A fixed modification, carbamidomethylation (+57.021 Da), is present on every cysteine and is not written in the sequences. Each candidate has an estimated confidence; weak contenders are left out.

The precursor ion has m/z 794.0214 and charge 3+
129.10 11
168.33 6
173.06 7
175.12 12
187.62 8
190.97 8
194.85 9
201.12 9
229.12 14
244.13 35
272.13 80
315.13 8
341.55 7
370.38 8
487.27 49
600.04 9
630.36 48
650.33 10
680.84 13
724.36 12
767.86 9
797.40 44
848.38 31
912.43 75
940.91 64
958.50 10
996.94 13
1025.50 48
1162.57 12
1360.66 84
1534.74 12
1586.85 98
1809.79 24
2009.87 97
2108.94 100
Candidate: DGVVEADCSSPTHLDFYPQSR
Reliability: very strong
PTMs: only the fixed ones | Calculated monoisotopic mass: 2379.0437 Da | Precursor error: -0.6 ppm | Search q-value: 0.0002 | Observed mass: 2379.042 Da | Order not fixed by the main ion series: D1-G2, D7-C8, P11-T12, P18-S20
Identified fragments: 173.06 b2, 175.12 y1, 201.12 internal-VE-CO, 229.12 internal-VE, 244.13 a3, 272.13 b3, 487.27 y4, 650.33 y5, 680.84 y11++, 724.36 y12++, 767.86 y13++, 797.40 y6, 912.43 y7, 940.91 y16++, 996.94 y17-NH3++, 1025.50 y8, 1162.57 y9, 1360.66 y11, 1534.74 y13, 1809.79 y15, 2009.87 y17, 2108.94 y18

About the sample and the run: Species in the dataset: Spodoptera frugiperda and Trichoplusia ni. The sample was digested using trypsin. Fragments with a clear isotope pattern were recalculated as singly charged ions.